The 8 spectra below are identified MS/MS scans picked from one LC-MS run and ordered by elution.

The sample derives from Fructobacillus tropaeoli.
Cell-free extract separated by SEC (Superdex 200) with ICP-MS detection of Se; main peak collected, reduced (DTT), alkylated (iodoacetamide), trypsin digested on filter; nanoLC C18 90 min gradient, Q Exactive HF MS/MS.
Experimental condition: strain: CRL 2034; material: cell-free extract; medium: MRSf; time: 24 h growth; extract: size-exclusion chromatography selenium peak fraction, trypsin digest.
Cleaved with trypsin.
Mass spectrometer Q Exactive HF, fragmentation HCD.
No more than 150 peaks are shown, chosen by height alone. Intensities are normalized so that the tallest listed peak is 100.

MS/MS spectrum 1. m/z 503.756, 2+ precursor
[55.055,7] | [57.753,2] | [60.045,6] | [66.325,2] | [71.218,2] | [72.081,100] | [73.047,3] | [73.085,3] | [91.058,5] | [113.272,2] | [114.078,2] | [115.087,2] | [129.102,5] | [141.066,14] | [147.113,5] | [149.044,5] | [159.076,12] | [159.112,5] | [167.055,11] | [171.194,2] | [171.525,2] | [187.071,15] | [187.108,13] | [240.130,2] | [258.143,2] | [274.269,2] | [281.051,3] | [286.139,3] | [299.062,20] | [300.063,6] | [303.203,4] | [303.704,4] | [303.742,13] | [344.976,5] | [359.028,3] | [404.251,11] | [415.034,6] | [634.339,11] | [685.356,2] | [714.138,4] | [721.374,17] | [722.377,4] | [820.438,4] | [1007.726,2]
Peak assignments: 147.113: y1 +K, 303.203: y3 +GV, 404.251: y4 +T, 634.339: y6 +TE, 721.374: y7 +S, 820.438: y8 +V, 187.071: b2 +AD, 286.139: b3 +V, 129.102: y1-H2O, 159.076: a2, 258.143: a3, 159.112: internal VS-CO, 187.108: internal VS, 60.045: immonium S, 72.081: immonium V, 73.085: immonium V isotope, 722.377: y7 isotope
Call: ADVSTETGVK
Confidence: secure, 99%
Formula: C41H71N11O18; Cleavages seen: 6 of 9; Order not shown by the fragments: A1-D2, T5-E6, G8-V9

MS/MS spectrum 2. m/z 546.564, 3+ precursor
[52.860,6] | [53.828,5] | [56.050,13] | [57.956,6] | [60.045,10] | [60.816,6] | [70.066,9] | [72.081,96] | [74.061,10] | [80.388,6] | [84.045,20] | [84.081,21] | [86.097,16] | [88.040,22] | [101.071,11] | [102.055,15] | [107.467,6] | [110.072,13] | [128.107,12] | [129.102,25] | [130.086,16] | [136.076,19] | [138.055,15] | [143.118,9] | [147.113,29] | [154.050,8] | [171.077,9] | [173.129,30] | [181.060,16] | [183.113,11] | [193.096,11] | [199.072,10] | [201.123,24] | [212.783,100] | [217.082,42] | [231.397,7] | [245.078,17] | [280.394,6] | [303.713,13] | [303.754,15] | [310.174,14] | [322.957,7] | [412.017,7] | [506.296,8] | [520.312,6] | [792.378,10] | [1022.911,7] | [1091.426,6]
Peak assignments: 147.113: y1 +K, 74.061: y1(2+), 310.174: y2 +Y, 506.296: y4 +PV, 245.078: b2 +DE, 129.102: y1-H2O, 130.086: y1-NH3, 88.040: a1, 217.082: a2, 60.045: immonium S, 70.066: immonium P, 72.081: immonium V, 84.045: immonium E-H2O, 84.081: immonium K-NH3, 102.055: immonium E, 110.072: immonium H, 136.076: immonium Y
Call: DESM(ox)ENDAHSPVYK
Confidence: probable, 90%
Formula: C67H100N18O28S; Cleavages seen: 4 of 13; Order not shown by the fragments: D1-E2, S3-S10, P11-V12

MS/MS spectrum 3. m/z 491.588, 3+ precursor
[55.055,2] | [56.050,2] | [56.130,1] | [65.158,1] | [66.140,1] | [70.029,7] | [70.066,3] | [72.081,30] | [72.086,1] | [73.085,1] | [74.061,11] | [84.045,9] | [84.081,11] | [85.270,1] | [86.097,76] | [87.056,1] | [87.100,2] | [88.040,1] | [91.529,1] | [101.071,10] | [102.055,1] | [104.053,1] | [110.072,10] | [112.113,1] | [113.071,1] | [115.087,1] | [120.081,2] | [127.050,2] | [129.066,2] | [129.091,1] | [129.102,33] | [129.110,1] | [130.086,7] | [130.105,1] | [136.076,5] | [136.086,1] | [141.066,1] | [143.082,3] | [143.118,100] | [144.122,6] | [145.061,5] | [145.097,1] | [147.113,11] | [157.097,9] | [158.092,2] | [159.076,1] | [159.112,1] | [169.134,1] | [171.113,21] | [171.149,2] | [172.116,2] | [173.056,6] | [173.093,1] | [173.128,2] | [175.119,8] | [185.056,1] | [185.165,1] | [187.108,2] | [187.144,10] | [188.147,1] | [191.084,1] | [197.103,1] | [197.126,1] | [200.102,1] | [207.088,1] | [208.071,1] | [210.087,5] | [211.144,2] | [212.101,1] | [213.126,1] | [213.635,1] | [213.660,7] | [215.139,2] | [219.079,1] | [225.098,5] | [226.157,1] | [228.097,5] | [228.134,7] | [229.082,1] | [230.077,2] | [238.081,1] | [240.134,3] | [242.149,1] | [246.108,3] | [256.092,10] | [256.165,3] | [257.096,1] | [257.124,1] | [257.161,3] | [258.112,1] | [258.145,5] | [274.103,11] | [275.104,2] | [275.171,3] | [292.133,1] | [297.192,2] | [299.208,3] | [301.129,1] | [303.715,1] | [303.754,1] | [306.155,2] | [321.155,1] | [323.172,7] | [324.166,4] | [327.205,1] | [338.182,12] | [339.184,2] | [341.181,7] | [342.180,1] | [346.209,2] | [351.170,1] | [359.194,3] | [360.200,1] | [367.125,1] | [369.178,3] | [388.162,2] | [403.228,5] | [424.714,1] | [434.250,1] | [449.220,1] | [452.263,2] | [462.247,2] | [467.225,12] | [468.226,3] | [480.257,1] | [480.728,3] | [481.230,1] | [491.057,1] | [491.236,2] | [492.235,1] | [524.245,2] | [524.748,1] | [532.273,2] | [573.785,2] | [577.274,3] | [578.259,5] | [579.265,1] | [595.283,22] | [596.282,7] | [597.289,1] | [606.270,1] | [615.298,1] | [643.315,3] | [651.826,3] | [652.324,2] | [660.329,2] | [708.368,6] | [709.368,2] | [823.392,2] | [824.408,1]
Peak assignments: 147.113: y1 +K, 74.061: y1(2+), 275.171: y2 +Q, 346.209: y3 +A, 403.228: y4 +G, 532.273: y5 +E, 660.329: y6 +Q, 823.392: y7 +Y, 480.728: y8(2+) +H, 524.245: y9(2+) +S, 573.785: y10(2+) +V, 651.826: y12(2+) +GV, 708.368: y13(2+) +L, 171.113: b2 +GL, 228.134: b3 +G, 327.205: b4 +V, 129.102: y1-H2O, 130.086: y1-NH3, 257.161: y2-H2O, 258.145: y2-NH3, 643.315: y6-NH3, 462.247: b9-H2O(2+), 143.118: a2, 299.208: a4, 129.066: internal GA, 157.097: internal GV, 159.112: internal VS-CO, 187.108: internal VS, 197.103: internal SH-CO, 200.102: internal AQ, 207.088: internal SH-H2O, 225.098: internal SH, 256.165: internal GVV, 257.124: internal GAQ, 301.129: internal HY, 306.155: internal VSH-H2O, 324.166: internal VSH, 388.162: internal SHY, 72.081: immonium V, 84.045: immonium E-H2O, 84.081: immonium K-NH3, 86.097: immonium L/I, 101.071: immonium Q, 102.055: immonium E, 110.072: immonium H, 136.076: immonium Y, 73.085: immonium V isotope, 87.100: immonium L/I isotope, 130.105: y1-H2O isotope, 144.122: a2 isotope, 172.116: b2 isotope, 481.230: y8(2+) isotope, 524.748: y9(2+) isotope, 652.324: y12(2+) isotope
Call: GLGVVSHYQEGAQK
Confidence: secure, 99%
Formula: C64H101N19O21; Cleavages seen: 13 of 13; Protein: Phosphoglucosamine mutase (glmM, A0A3F3H258); Residues: 154-167; Protein's organism: Fructobacillus tropaeoli; Order not shown by the fragments: none

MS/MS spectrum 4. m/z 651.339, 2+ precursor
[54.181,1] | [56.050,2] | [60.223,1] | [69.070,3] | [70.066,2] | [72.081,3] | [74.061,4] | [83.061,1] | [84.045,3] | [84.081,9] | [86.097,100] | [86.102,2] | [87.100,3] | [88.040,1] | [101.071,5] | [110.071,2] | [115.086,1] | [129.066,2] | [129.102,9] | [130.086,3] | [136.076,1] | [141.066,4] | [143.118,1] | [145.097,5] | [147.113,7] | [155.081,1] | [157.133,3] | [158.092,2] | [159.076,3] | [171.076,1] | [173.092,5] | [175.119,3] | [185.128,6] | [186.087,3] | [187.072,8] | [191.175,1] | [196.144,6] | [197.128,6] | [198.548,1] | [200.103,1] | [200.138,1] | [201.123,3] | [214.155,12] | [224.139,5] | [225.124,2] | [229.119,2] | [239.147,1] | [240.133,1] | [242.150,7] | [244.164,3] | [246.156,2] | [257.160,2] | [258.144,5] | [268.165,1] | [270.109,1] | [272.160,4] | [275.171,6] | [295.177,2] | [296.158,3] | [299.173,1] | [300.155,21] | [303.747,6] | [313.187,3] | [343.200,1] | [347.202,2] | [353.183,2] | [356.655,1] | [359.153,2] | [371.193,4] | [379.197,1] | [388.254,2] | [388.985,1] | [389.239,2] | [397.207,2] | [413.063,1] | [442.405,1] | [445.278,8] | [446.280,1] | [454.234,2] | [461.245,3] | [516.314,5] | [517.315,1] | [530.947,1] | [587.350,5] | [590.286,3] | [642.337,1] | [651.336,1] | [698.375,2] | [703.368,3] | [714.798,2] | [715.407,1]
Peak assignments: 147.113: y1 +K, 275.171: y2 +Q, 388.254: y3 +L, 445.278: y4 +G, 516.314: y5 +A, 587.350: y6 +A, 715.407: y7 +Q, 187.072: b2 +AD, 300.155: b3 +I, 371.193: b4 +A, 129.102: y1-H2O, 130.086: y1-NH3, 257.160: y2-H2O, 258.144: y2-NH3, 353.183: b4-H2O, 454.234: b5-H2O, 159.076: a2, 272.160: a3, 343.200: a4, 642.337: parent-H2O(2+), 651.336: parent(2+), 129.066: internal AG, 145.097: internal AT-CO, 155.081: internal AT-H2O, 157.133: internal IA-CO, 173.092: internal AT, 185.128: internal IA, 200.103: internal QA, 201.123: internal DI-CO, 214.155: internal LQ-CO, 229.119: internal DI, 242.150: internal LQ, 299.173: internal GLQ, 313.187: internal AAGL, 74.061: immonium T, 84.045: immonium Q-NH3, 84.081: immonium K-NH3, 86.097: immonium L/I, 88.040: immonium D, 101.071: immonium Q, 87.100: immonium L/I isotope, 446.280: y4 isotope, 517.315: y5 isotope
Call: ADIATDQAAGLQK
Confidence: secure, 99%
Formula: C54H92N16O21; Cleavages seen: 10 of 12; Protein: Exopolysaccharide export protein/domain GumC/Wzc1 (GumC) (R53137_KAKDMLNK_00104, A0ABN9YNG7); Residues: 1417-1429; Protein's organism: Fructobacillus tropaeoli; Order not shown by the fragments: A1-D2, T5-D6

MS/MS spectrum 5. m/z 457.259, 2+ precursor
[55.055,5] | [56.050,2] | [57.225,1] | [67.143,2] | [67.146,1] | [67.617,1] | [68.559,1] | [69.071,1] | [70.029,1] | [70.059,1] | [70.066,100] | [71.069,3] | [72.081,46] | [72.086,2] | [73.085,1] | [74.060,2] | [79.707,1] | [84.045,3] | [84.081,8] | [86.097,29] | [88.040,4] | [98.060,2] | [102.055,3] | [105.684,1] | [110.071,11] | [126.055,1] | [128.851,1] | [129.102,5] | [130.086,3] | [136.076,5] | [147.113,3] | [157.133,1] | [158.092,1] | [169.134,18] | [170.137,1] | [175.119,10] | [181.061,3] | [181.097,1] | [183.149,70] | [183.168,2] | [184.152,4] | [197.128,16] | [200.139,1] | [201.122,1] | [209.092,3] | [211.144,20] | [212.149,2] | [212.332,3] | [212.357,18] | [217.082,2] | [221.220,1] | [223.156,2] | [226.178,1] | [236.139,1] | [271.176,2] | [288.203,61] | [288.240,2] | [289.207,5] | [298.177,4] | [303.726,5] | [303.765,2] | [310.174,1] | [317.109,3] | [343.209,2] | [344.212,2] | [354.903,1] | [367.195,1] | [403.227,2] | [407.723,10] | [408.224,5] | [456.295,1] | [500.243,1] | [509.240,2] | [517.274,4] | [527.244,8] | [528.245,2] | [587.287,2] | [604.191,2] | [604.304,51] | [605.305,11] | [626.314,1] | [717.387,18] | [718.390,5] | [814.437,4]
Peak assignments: 175.119: y1 +R, 288.203: y2 +L, 403.227: y3 +D, 517.274: y4 +N, 604.304: y5 +S, 717.387: y6 +I, 814.437: y7 +P, 407.723: y7(2+), 197.128: b2 +VP, 626.314: b6, 158.092: y1-NH3, 271.176: y2-NH3, 500.243: y4-NH3, 169.134: a2, 183.149: internal PI-CO, 201.122: internal IS, 211.144: internal PI, 298.177: internal PIS, 317.109: internal SND, 527.244: internal PISND, 70.066: immonium P, 72.081: immonium V, 86.097: immonium L/I, 88.040: immonium D, 71.069: immonium P isotope, 73.085: immonium V isotope, 170.137: a2 isotope, 184.152: internal PI-CO isotope, 212.149: internal PI isotope, 289.207: y2 isotope, 408.224: y7(2+) isotope, 528.245: internal PISND isotope, 605.305: y5 isotope, 718.390: y6 isotope
Call: VPISNDLR
Confidence: secure, 99%
Formula: C39H68N12O13; Cleavages seen: 7 of 7; Protein: ribonucleoside-diphosphate reductase (nrdF, A0A3F3HC31); Residues: 40-47; Protein's organism: Fructobacillus tropaeoli; Order not shown by the fragments: none

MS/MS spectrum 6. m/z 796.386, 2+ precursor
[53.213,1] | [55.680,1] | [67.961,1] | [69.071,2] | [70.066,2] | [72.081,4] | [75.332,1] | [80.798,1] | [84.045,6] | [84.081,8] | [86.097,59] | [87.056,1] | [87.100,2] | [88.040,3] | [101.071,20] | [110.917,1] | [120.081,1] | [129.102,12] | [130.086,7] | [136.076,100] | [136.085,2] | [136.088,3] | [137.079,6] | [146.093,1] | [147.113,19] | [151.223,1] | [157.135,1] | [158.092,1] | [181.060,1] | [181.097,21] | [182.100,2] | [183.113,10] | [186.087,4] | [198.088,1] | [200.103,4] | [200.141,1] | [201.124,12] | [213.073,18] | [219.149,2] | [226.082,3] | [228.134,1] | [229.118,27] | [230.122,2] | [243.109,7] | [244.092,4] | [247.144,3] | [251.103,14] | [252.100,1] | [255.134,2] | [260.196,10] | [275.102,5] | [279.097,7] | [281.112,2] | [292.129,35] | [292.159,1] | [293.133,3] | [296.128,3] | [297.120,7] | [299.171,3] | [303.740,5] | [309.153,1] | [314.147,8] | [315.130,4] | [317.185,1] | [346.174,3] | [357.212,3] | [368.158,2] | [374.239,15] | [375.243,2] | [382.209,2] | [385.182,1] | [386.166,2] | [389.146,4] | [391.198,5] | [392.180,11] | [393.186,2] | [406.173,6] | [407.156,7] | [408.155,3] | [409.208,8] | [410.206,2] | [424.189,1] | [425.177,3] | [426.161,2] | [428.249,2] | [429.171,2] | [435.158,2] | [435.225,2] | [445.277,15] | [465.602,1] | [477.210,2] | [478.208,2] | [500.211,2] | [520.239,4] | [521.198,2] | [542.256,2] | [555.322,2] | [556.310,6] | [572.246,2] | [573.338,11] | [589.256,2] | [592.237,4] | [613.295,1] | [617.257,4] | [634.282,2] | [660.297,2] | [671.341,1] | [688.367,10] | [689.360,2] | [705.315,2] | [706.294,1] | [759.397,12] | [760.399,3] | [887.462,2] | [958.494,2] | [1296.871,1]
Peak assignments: 147.113: y1 +K, 260.196: y2 +L, 374.239: y3 +N, 445.277: y4 +A, 573.338: y5 +Q, 688.367: y6 +D, 759.397: y7 +A, 887.462: y8 +Q, 958.494: y9 +A, 229.118: b2 +ID, 392.180: b3 +Y, 520.239: b4 +Q, 634.282: b5 +N, 705.315: b6 +A, 129.102: y1-H2O, 130.086: y1-NH3, 357.212: y3-NH3, 428.249: y4-NH3, 556.310: y5-NH3, 671.341: y6-NH3, 435.225: y8-H2O(2+), 617.257: b5-NH3, 201.124: a2, 158.092: internal NA-CO, 186.087: internal NA, 200.103: internal AQ, 200.141: internal NL-CO, 228.134: internal NL, 243.109: internal QN, 244.092: internal DQ, 251.103: internal DY-CO, 279.097: internal DY, 292.129: internal YQ, 299.171: internal ANL, 314.147: internal QNA, 315.130: internal QAD, 385.182: internal NAQA, 386.166: internal AQAD, 406.173: internal YQN, 407.156: internal DYQ, 429.171: internal DQAN, 477.210: internal YQNA, 521.198: internal DYQN, 84.045: immonium Q-NH3, 84.081: immonium K-NH3, 86.097: immonium L/I, 87.056: immonium N, 88.040: immonium D, 101.071: immonium Q, 136.076: immonium Y, 87.100: immonium L/I isotope, 137.079: immonium Y isotope, 230.122: b2 isotope, 293.133: internal YQ isotope, 375.243: y3 isotope, 393.186: b3 isotope, 760.399: y7 isotope
Call: IDYQNAQADQANLK
Confidence: secure, 99%
Formula: C67H106N20O25; Cleavages seen: 12 of 13; Protein: ABC transporter substrate-binding protein (FTRO_0070270, A0A3F3H2K3); Residues: 72-85; Protein's organism: Fructobacillus tropaeoli; Order not shown by the fragments: I1-D2

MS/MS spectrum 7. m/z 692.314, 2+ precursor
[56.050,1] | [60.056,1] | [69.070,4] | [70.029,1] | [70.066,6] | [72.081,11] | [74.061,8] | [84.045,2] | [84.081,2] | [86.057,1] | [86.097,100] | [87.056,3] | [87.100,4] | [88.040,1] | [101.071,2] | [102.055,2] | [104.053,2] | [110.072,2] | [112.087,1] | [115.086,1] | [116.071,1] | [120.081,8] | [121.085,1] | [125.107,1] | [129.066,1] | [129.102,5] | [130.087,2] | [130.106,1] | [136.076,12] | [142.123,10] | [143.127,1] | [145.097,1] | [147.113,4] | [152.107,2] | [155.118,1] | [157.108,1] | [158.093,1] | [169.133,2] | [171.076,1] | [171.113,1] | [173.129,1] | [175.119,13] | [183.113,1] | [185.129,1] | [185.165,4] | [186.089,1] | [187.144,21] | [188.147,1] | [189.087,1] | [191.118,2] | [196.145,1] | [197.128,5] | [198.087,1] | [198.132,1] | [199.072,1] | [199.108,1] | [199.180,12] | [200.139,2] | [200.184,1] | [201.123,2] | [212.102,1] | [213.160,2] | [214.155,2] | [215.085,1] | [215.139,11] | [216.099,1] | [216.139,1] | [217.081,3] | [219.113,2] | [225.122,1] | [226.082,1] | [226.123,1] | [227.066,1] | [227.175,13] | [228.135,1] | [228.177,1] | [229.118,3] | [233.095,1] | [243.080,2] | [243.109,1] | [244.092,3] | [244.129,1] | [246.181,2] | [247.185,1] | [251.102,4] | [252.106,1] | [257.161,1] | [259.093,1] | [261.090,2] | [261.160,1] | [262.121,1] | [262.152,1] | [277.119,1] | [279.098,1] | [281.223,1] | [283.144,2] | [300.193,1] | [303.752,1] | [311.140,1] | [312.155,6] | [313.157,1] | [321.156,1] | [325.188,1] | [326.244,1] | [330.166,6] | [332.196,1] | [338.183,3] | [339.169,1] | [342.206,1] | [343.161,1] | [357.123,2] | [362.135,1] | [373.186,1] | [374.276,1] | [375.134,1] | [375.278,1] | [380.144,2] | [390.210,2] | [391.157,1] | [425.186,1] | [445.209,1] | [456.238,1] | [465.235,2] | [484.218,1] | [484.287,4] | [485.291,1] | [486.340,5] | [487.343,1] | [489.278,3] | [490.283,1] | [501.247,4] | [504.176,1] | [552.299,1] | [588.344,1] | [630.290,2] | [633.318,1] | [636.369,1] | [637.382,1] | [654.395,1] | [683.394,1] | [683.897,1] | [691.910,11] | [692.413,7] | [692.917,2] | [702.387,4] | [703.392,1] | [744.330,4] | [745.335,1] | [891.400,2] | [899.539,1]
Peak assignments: 175.119: y1 +R, 338.183: y2 +Y, 501.247: y3 +Y, 630.290: y4 +E, 744.330: y5 +N, 891.400: y6 +F, 215.139: b2 +IT, 330.166: b3 +D, 157.108: y1-H2O, 158.093: y1-NH3, 321.156: y2-NH3, 484.218: y3-NH3, 197.128: b2-H2O, 312.155: b3-H2O, 187.144: a2, 189.087: internal TD-CO, 199.072: internal TD-H2O, 216.099: internal NE-CO, 217.081: internal TD, 226.082: internal NE-H2O, 244.092: internal NE, 251.102: internal DY-CO, 279.098: internal DY, 283.144: internal YF-CO, 311.140: internal YF, 362.135: internal TDY-H2O, 380.144: internal TDY, 74.061: immonium T, 84.045: immonium E-H2O, 86.097: immonium L/I, 87.056: immonium N, 88.040: immonium D, 102.055: immonium E, 112.087: immonium R-NH3, 120.081: immonium F, 136.076: immonium Y, 87.100: immonium L/I isotope, 121.085: immonium F isotope, 188.147: a2 isotope, 198.132: b2-H2O isotope, 252.106: internal DY-CO isotope, 313.157: b3-H2O isotope, 745.335: y5 isotope
Call: ITDYFNEYYR
Confidence: secure, 99%
Formula: C65H86N14O20; Cleavages seen: 8 of 9; Order not shown by the fragments: I1-T2

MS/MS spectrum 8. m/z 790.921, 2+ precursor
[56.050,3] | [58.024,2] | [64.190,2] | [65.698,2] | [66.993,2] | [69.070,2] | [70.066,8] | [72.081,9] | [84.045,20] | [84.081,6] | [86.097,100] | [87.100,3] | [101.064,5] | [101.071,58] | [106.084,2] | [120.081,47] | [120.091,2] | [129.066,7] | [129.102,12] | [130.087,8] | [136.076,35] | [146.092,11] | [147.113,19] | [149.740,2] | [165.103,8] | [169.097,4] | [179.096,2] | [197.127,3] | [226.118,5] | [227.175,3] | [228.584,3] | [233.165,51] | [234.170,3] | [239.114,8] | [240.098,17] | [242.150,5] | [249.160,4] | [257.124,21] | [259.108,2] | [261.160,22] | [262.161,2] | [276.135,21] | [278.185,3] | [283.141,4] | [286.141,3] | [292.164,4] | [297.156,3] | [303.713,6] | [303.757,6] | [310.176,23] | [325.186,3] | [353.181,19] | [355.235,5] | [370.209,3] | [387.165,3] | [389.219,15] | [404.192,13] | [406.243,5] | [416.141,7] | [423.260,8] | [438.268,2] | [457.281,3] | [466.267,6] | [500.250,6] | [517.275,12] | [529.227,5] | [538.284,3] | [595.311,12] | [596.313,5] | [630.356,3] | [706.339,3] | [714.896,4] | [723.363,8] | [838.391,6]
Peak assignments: 147.113: y1 +K, 310.176: y2 +Y, 423.260: y3 +I, 538.284: y4 +D, 595.311: y5 +G, 723.363: y6 +Q, 838.391: y7 +D, 261.160: b2 +IF, 389.219: b3 +Q, 517.275: b4 +Q, 630.356: b5 +L, 129.102: y1-H2O, 130.087: y1-NH3, 292.164: y2-H2O, 706.339: y6-NH3, 353.181: y6-H2O(2+), 500.250: b4-NH3, 233.165: a2, 227.175: internal LL, 242.150: internal QL, 257.124: internal QQ, 276.135: internal FQ, 286.141: internal GDI, 355.235: internal QLL, 370.209: internal QQL, 404.192: internal FQQ, 416.141: internal DQGD, 84.045: immonium Q-NH3, 84.081: immonium K-NH3, 86.097: immonium L/I, 101.071: immonium Q, 120.081: immonium F, 136.076: immonium Y, 87.100: immonium L/I isotope, 234.170: a2 isotope, 262.161: b2 isotope, 596.313: y5 isotope
Call: IFQQLLDQGDIYK
Confidence: secure, 99%
Formula: C73H113N17O22; Cleavages seen: 11 of 12; Protein: Methionine--tRNA ligase (metG, A0A3F3HG39); Residues: 109-121; Protein's organism: Fructobacillus tropaeoli; Order not shown by the fragments: I1-F2